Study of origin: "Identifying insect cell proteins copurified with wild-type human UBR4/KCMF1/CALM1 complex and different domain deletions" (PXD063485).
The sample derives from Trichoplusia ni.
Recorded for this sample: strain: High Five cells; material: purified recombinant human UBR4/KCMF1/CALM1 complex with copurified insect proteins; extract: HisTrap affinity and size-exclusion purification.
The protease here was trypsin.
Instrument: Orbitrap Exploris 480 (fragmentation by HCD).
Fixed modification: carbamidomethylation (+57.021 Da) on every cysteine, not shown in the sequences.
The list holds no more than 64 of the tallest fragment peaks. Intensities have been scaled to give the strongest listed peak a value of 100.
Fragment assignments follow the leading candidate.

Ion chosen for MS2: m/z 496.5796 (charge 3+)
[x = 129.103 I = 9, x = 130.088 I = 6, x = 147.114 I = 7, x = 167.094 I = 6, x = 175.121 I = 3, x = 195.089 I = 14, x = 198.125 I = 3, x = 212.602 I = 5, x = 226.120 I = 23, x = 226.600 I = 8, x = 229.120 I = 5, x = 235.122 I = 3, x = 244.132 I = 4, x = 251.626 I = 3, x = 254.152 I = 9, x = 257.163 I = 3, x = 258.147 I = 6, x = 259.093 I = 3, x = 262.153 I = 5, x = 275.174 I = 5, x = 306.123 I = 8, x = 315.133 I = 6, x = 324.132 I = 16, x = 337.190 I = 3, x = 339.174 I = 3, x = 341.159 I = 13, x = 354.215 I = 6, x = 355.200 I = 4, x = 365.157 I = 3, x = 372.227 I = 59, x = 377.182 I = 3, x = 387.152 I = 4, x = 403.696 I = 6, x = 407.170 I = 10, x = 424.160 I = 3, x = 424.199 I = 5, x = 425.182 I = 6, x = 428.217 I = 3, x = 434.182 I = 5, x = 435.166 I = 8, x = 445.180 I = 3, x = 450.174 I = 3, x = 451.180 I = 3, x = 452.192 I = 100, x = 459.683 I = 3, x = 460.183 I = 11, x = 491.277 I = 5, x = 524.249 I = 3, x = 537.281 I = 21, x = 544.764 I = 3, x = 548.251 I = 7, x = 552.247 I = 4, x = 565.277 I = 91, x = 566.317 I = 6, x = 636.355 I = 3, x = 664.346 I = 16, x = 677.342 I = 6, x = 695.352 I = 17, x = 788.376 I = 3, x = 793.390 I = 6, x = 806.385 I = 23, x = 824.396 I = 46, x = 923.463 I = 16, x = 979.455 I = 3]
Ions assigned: 147.114 -> y1 +K; 275.174 -> y2 +Q; 372.227 -> y3 +P; 695.352 -> y6 +EGH; 824.396 -> y7 +E; 923.463 -> y8 +V; 195.089 -> b2 +HG; 324.132 -> b3 +E; 452.192 -> b4 +Q; 226.600 -> b4++; 565.277 -> b5 +L; 664.346 -> b6 +V; 793.390 -> b7 +E; 979.455 -> b9 +EG; 129.103 -> y1-H2O; 130.088 -> y1-NH3; 257.163 -> y2-H2O; 258.147 -> y2-NH3; 354.215 -> y3-H2O; 355.200 -> y3-NH3; 491.277 -> y4-H2O; 677.342 -> y6-H2O; 339.174 -> y6-H2O++; 806.385 -> y7-H2O; 403.696 -> y7-H2O++; 306.123 -> b3-H2O; 434.182 -> b4-H2O; 435.166 -> b4-NH3; 548.251 -> b5-NH3; 167.094 -> a2; 424.199 -> a4; 537.281 -> a5; 636.355 -> a6; 198.125 -> PQ-CO internal; 226.120 -> PQ internal; 229.120 -> VE internal; 235.122 -> HP internal; 259.093 -> EE internal; 315.133 -> GEQ internal; 428.217 -> GEQL internal
Sequences that fit:
1. HGEQLVEEGHPQK: 99%
Modified residues: none
Elemental formula: C63H98N20O22
Monoisotopic mass: 1486.7165 Da
Organism: Trichoplusia ni
Residues whose order the peaks leave open: H1-G2, E8-G9